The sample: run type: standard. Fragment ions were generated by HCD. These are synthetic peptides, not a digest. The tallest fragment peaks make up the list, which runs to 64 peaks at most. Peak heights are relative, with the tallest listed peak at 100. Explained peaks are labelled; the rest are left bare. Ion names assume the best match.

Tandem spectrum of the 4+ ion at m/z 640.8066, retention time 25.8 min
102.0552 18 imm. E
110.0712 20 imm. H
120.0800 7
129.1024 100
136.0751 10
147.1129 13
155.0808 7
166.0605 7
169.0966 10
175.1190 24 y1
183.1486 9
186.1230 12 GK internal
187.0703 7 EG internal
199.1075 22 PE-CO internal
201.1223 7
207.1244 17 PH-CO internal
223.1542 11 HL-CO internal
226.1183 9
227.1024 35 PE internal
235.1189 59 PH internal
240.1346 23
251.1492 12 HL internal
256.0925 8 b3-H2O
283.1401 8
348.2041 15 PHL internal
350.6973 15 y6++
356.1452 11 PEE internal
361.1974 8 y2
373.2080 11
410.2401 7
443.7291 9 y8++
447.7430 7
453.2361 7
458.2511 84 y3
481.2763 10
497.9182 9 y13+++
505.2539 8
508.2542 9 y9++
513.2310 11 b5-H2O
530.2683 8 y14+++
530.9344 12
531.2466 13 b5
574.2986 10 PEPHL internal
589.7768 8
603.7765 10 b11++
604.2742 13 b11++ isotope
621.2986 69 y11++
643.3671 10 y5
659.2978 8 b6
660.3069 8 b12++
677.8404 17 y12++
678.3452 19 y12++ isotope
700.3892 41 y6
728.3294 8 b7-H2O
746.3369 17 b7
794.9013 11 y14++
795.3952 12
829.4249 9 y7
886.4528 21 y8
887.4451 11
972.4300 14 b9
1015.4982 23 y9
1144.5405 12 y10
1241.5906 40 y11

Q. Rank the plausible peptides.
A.
1. GSEKEQSPEPHLPEEGEGGKPWR, 99%

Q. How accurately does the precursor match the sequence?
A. Against the calculated m/z of 640.8070, the error is -0.7 ppm.

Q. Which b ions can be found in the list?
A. b5, b6, b7, b9, b11 and b12.

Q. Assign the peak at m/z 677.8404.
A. At m/z 677.8404 the ion is y12++, which denotes the last 12 residues (LPEEGEGGKPWR), charge 2+.

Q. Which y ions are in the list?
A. y1, y2, y3, y5, y6, y7, y8, y9, y10, y11, y12, y13 and y14.